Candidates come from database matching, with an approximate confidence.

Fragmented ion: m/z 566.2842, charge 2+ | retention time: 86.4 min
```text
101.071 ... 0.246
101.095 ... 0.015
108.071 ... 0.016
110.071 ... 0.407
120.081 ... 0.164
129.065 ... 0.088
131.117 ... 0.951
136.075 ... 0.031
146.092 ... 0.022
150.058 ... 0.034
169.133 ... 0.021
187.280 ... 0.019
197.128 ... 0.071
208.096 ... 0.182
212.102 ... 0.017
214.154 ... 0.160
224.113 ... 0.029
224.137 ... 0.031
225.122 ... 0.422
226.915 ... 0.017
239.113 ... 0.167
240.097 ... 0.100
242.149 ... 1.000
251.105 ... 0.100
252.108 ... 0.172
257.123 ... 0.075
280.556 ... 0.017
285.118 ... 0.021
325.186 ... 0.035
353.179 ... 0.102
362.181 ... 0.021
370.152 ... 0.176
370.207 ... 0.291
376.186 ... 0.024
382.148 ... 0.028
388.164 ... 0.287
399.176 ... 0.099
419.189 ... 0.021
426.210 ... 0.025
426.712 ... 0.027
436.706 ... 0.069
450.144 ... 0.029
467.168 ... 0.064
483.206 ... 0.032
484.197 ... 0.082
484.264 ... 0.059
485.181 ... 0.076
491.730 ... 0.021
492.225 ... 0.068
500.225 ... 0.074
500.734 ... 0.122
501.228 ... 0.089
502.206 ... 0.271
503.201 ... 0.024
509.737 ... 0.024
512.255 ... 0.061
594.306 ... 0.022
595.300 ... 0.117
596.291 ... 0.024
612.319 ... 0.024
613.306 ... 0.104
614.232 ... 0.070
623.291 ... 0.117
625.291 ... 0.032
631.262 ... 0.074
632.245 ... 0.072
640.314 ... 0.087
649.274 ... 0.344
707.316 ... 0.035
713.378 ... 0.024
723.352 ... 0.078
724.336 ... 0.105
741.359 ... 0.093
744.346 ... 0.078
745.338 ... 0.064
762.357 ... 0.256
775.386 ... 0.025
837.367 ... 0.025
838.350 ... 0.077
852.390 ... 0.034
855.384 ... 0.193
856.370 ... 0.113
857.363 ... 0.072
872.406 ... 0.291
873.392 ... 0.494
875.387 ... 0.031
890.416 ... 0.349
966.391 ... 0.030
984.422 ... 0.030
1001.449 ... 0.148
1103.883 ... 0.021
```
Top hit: LQQLFNHTM - 99%
PTMs: none
Monoisotopic mass: 1130.5543 Da
Precursor mass error: -0.4 ppm
Backbone bonds with an ion: 8 of 8
Measured neutral mass: 1130.554 Da
Marked peaks: 101.071 -> imm Q; 110.071 -> imm H; 120.081 -> imm F; 150.058 -> y1; 214.154 -> a2; 224.113 -> internal NH-CO; 224.137 -> b2-H2O; 225.122 -> b2-NH3; 239.113 -> internal HT; 242.149 -> b2; 251.105 -> y2; 252.108 -> internal NH; 257.123 -> internal QQ; 353.179 -> b3-NH3; 370.152 -> y3-H2O; 370.207 -> b3; 388.164 -> y3; 399.176 -> internal FNH; 436.706 -> y7-H2O++; 484.197 -> y4-H2O; 485.181 -> y4-NH3; 500.225 -> internal FNHT; 500.734 -> y8-H2O++; 501.228 -> y8-NH3++; 502.206 -> y4; 509.737 -> y8++; 631.262 -> y5-H2O; 632.245 -> y5-NH3; 649.274 -> y5; 744.346 -> y6-H2O; 745.338 -> y6-NH3; 762.357 -> y6; 872.406 -> y7-H2O; 873.392 -> y7-NH3; 890.416 -> y7; 1001.449 -> y8-NH3

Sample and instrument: Organism: Homo sapiens. Recorded for this sample: material: cultured cells; method: SILAC triplex (light, medium, heavy), Q Exactive HCD DDA; mixed cell types: embryonic stem cells, embryonic stem cell-derived MSC, bone marrow-derived MSC; extract: chromatin-bound protein fraction; fraction: 8. These are HCD spectra.